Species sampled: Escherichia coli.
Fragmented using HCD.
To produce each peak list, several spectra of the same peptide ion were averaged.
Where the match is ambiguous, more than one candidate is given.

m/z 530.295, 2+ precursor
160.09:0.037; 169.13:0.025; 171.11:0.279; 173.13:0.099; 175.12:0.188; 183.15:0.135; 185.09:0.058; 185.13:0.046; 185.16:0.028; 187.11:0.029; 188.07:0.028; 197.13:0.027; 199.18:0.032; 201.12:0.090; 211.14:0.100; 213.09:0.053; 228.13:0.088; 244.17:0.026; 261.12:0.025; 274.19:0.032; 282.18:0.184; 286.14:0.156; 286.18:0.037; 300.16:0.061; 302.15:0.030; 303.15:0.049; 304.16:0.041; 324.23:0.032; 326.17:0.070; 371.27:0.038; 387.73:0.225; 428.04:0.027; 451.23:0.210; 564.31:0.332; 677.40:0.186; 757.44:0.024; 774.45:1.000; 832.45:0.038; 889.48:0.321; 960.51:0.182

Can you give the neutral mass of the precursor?
1058.575 Da [(m/z − 1.00728) × 2].

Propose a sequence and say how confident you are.
VADPLLFER (confidence 0.99)

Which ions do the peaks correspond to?
171.11 (b2) | 175.12 (y1) | 183.15 (int. PL-CO) | 185.09 (int. DP-CO) | 211.14 (int. PL) | 213.09 (int. DP) | 286.14 (b3) | 304.16 (y2) | 324.23 (int. PLL) | 326.17 (int. DPL) | 387.73 (y6^2) | 451.23 (y3) | 564.31 (y4) | 677.40 (y5) | 774.45 (y6) | 889.48 (y7) | 960.51 (y8)

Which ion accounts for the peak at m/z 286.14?
That's b3 at m/z 286.14, in other words the first 3 residues (VAD), charge 1+.

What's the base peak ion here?
m/z 774.45 = y6; the last 6 residues (PLLFER), charge 1+.

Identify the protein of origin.
Multifunctional Ser/Thr-tRNA deacylase ProXp-y (proXp-y, P64483), residues 122 to 130.